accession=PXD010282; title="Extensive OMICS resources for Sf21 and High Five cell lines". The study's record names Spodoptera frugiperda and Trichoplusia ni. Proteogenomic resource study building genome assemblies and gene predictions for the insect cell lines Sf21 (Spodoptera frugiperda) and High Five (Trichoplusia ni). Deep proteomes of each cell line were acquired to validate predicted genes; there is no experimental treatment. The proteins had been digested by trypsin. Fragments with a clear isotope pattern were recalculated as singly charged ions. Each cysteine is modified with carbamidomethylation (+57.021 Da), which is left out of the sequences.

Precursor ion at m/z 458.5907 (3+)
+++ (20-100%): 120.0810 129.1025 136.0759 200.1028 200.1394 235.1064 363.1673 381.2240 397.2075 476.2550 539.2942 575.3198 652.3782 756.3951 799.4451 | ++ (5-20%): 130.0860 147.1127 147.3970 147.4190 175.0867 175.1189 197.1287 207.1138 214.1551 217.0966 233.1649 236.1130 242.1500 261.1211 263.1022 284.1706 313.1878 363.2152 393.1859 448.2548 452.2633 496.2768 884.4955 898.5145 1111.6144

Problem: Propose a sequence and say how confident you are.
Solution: YAQLVFISAPHK
Certainty: almost certain

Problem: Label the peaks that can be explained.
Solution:
120.0810 → F immonium
129.1025 → y1-18
130.0860 → y1-17
136.0759 → Y immonium
147.1127 → y1
200.1028 → internal AQ
207.1138 → a2
214.1551 → internal QL-28
217.0966 → b2-18
235.1064 → b2
242.1500 → internal QL
284.1706 → y2
313.1878 → internal AQL
363.1673 → b3
363.2152 → y3-18
381.2240 → y3
393.1859 → internal SAPH
448.2548 → a4
452.2633 → y4
476.2550 → b4
539.2942 → y5
575.3198 → b5
652.3782 → y6
799.4451 → y7
898.5145 → y8

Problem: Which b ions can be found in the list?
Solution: b2, b3, b4 and b5.

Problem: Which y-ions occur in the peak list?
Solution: y1, y2, y3, y4, y5, y6, y7 and y8.

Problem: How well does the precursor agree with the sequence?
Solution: Error in ppm: 0.0 (calculated m/z 458.5907).